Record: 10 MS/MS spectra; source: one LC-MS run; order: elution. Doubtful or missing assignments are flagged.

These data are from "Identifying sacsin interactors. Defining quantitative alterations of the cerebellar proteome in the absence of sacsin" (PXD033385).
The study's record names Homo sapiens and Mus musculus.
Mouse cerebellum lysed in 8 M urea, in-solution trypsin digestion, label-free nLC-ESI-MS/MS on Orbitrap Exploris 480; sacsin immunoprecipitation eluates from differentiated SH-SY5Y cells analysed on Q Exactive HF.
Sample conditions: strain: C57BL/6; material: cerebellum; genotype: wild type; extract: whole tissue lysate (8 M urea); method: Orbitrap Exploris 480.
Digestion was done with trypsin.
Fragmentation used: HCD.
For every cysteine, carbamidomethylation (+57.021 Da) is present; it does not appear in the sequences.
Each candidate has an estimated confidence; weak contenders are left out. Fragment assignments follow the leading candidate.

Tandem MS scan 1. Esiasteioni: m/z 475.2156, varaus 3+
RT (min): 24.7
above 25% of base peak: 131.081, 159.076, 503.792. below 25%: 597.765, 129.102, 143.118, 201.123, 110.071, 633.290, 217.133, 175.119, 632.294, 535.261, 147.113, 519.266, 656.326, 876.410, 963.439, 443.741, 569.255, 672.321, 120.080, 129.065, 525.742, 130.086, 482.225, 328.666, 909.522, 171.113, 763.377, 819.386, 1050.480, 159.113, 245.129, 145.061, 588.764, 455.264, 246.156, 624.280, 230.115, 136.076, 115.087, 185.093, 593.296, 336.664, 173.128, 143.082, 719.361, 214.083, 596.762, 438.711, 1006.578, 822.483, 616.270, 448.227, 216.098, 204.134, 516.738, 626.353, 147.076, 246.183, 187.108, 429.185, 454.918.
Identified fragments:
175.12,y1
246.16,y2
448.23,y3
535.26,y4
672.32,y5
336.66,y5^2+
819.39,y6
876.41,y7
438.71,y7^2+
963.44,y8
482.23,y8^2+
1050.48,y9
525.74,y9^2+
569.26,y10^2+
597.77,y11^2+
633.29,y12^2+
159.08,b2
230.12,b3
516.74,y9-H2O^2+
588.76,y11-H2O^2+
624.28,y12-H2O^2+
131.08,a2
115.09,int AA-CO
129.07,int AG
143.08,int AA
145.06,int GS
216.10,int AGS
429.19,int SGFH
110.07,imm. H
120.08,imm. F
Match: SAAGSSSGFHSW(+15.99)AR
Confidence: 70%
Lower-ranked matches: something else (confidence 30%)

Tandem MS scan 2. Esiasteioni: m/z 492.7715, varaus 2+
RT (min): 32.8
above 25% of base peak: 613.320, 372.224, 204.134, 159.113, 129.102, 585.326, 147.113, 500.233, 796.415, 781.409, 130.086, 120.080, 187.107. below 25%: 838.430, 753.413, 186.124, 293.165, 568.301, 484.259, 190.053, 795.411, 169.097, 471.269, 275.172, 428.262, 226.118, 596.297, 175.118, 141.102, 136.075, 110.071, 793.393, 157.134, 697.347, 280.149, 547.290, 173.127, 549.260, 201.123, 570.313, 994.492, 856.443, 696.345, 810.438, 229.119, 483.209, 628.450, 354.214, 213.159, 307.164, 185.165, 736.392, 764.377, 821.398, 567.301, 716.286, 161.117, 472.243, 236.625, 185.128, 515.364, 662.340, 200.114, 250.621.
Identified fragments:
147.11,y1
204.13,y2
275.17,y3
372.22,y4
200.11,b1
500.23,b3
613.32,b4
307.16,b4^2+
781.41,b6
838.43,b7
129.10,y1-H2O
130.09,y1-NH3
186.12,y2-H2O
187.11,y2-NH3
354.21,y4-H2O
483.21,b3-NH3
596.30,b4-NH3
764.38,b6-NH3
821.40,b7-NH3
472.24,a3
585.33,a4
753.41,a6
810.44,a7
484.26,precursor-NH3^2+
141.10,int PA-CO
169.10,int PA
226.12,int PAG
Match: (+43.01)-RNWIPAGK
Confidence: 90%
Elemental formula: C44H69N15O11
Theoretical neutral mass: 983.5301 Da

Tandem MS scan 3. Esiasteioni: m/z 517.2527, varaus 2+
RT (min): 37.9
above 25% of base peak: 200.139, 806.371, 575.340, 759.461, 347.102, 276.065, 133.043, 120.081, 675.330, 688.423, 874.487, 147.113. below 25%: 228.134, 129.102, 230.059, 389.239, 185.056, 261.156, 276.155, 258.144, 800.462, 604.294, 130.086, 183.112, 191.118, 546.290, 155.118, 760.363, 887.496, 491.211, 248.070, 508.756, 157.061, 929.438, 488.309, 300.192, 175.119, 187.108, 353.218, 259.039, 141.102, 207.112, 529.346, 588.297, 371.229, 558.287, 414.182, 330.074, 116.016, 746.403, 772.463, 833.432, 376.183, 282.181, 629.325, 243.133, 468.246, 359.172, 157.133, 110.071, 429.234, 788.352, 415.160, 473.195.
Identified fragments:
147.11,y1
261.16,y3
376.18,y4
491.21,y5
604.29,y6
675.33,y7
806.37,y8
228.13,b2
359.17,b3
129.10,y1-H2O
130.09,y1-NH3
187.11,y2-NH3
473.20,y5-H2O
200.14,a2
Match: NIMALS(+27.99)DGGK
Confidence: 90%
Elemental formula: C42H72N12O16S
Theoretical neutral mass: 1032.4910 Da

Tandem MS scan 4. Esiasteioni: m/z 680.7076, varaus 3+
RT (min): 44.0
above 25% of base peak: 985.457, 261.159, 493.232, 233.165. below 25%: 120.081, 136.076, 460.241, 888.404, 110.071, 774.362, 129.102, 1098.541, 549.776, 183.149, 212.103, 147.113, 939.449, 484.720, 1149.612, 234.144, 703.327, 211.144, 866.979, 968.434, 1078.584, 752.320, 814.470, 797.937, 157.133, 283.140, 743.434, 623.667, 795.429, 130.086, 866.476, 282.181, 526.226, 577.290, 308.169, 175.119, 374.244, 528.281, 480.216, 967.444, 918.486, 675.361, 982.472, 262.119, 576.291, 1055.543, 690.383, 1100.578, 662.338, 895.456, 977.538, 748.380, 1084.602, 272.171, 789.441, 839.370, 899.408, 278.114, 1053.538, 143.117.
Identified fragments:
175.12,y1
577.29,y4
690.38,y5
789.44,y6
918.49,y7
1055.54,y8
528.28,y8^2+
797.94,y13^2+
866.48,y14^2+
623.67,y15^3+
308.17,b3
675.36,b12^2+
143.12,a2
110.07,imm. H
866.98,y14^2+ isotope
Match: AVHHVLDVIHEVLHHQR with an M+1 precursor
Confidence: 90%
Elemental formula: C91H143N31O23
Theoretical neutral mass: 2038.0973 Da

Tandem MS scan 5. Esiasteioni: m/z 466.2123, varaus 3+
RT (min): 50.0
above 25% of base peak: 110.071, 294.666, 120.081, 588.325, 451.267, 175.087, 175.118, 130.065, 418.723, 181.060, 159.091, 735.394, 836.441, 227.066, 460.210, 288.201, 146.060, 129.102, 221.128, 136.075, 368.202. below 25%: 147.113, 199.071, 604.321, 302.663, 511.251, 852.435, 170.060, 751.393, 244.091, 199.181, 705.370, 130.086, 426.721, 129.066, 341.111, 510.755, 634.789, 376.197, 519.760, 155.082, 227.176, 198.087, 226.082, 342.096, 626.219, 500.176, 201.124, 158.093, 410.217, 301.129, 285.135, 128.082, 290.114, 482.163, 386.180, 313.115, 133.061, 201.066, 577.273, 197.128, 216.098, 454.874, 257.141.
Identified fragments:
175.12,y1
288.20,y2
451.27,y3
588.33,y4
294.67,y4^2+
735.39,y5
368.20,y5^2+
836.44,y6
418.72,y6^2+
519.76,y7^2+
577.27,y8^2+
634.79,y9^2+
244.09,b2
158.09,y1-NH3
410.22,y6-NH3^2+
510.76,y7-H2O^2+
511.25,y7-NH3^2+
226.08,b2-H2O
227.07,b2-NH3
341.11,b3-H2O
342.10,b3-NH3
216.10,a2
460.21,precursor-H2O^3+
257.14,int FH-CO
285.14,int FH
301.13,int HY
386.18,int TFH
110.07,imm. H
120.08,imm. F
136.08,imm. Y
159.09,imm. W
Match: QDDW(+15.99)TFHYLR
Confidence: 65%
Lower-ranked matches: QDDWTFH(+15.99)YLR (confidence 5%); something else (confidence 30%)

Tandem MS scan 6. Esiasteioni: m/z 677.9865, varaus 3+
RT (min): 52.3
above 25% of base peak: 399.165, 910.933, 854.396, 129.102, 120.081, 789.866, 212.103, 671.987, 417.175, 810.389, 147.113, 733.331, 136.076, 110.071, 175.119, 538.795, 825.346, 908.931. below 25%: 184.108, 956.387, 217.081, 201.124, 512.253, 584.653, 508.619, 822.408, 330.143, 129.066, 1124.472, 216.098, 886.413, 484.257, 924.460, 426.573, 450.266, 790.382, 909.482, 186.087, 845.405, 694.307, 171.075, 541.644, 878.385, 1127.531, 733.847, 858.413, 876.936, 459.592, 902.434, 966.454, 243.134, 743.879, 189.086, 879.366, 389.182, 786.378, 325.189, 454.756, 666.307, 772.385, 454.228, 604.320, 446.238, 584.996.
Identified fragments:
175.12,y1
694.31,y5
825.35,y6
956.39,y7
1124.47,y9
733.33,y12^2+
789.87,y13^2+
854.40,y14^2+
910.93,y15^2+
212.10,b2
325.19,b3
454.23,b4
454.76,b8^2+
538.80,b10^2+
604.32,b11^2+
845.41,y14-H2O^2+
902.43,y15-NH3^2+
446.24,b8-NH3^2+
184.11,a2
671.99,precursor-H2O^3+
Match: QT(-18.01)LELARNPAMMQEMMR
Confidence: 45%
Lower-ranked matches: QT(-18.01)LEIARNPAMMQEMMR (confidence 45%); something else (confidence 10%)

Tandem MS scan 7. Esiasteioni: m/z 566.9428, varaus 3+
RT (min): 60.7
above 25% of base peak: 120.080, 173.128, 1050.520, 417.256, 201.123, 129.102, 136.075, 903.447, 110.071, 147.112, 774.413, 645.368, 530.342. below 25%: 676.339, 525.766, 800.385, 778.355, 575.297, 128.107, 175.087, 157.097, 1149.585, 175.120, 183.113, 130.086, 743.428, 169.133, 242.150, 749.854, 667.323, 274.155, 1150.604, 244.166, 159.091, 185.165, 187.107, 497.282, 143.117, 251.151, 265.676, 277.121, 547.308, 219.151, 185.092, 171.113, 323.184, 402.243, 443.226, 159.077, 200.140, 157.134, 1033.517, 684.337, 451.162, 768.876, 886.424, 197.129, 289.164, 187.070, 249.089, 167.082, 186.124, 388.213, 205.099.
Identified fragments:
147.11,y1
417.26,y4
530.34,y5
265.68,y5^2+
645.37,y6
323.18,y6^2+
774.41,y7
903.45,y8
1050.52,y9
525.77,y9^2+
1149.59,y10
575.30,y10^2+
676.34,y11^2+
749.85,y12^2+
800.39,y13^2+
201.12,b2
129.10,y1-H2O
130.09,y1-NH3
886.42,y8-NH3
443.23,y8-H2O^2+
667.32,y11-H2O^2+
183.11,b2-H2O
778.36,b6-H2O
173.13,a2
143.12,int IG-CO
171.11,int IG
249.09,int TM(+15.99)
277.12,int FE
451.16,int TM(+15.99)W(+15.99)
120.08,imm. F
159.09,imm. W
Match: VTM(+15.99)W(+15.99)VFEEDIGGRK
Confidence: 90%
Elemental formula: C75H115N19O24S
Theoretical neutral mass: 1697.8083 Da
Taxon: Mus musculus

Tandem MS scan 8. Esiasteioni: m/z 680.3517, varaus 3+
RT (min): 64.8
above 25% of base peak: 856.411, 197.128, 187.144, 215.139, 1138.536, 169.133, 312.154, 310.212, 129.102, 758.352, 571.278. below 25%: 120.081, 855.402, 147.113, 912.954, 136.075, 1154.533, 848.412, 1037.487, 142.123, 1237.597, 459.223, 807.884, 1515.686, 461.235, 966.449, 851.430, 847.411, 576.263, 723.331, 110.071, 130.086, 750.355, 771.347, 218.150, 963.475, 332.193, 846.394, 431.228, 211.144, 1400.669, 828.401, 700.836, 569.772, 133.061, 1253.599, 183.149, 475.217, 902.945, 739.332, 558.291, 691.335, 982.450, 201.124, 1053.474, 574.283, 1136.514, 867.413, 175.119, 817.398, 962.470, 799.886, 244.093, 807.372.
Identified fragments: no assignments
Match: not identified

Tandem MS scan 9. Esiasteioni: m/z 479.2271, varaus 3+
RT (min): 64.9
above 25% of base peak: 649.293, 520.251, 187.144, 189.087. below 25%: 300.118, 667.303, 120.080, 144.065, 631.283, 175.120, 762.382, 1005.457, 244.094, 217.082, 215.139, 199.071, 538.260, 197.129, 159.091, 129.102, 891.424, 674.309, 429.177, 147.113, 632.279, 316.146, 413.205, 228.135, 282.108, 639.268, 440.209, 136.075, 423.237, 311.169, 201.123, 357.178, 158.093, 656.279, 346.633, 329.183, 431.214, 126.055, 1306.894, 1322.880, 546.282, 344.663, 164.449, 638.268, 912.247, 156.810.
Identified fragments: no assignments
Match: no confident match

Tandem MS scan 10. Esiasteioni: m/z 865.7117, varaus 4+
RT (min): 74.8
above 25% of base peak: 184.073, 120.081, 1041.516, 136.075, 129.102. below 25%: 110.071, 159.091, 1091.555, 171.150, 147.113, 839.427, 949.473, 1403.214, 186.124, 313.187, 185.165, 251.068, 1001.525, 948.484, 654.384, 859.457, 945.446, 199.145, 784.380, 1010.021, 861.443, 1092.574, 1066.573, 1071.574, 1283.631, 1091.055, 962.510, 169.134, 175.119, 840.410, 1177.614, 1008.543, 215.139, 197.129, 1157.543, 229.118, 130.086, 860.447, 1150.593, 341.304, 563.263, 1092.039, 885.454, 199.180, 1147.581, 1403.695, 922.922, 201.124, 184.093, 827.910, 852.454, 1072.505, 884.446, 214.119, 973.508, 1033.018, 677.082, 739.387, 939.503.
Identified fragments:
147.11,y1
563.26,y5
839.43,y7
827.91,y14^2+
884.45,y15^2+
948.48,y16^2+
1041.52,y17^2+
1091.06,y18^2+
1147.58,y19^2+
199.15,b2
313.19,b3
654.38,b6
1066.57,b19^2+
129.10,y1-H2O
130.09,y1-NH3
186.12,y2-H2O
852.45,y15-CH4SO^2+
1033.02,y17-NH3^2+
962.51,b9-NH3
171.15,a2
136.08,imm. Y
159.09,imm. W
1091.56,y18^2+ isotope
Match: VVNVELPVEANLVWQLGRDLLNM(+15.99)YIETEGK with an M+2 precursor
Confidence: 70%
Lower-ranked matches: VVNVELPVEAN(+0.98)LVWQLGRDLLNM(+15.99)YIETEGK with an M+1 precursor (confidence 20%)
Taxon: Mus musculus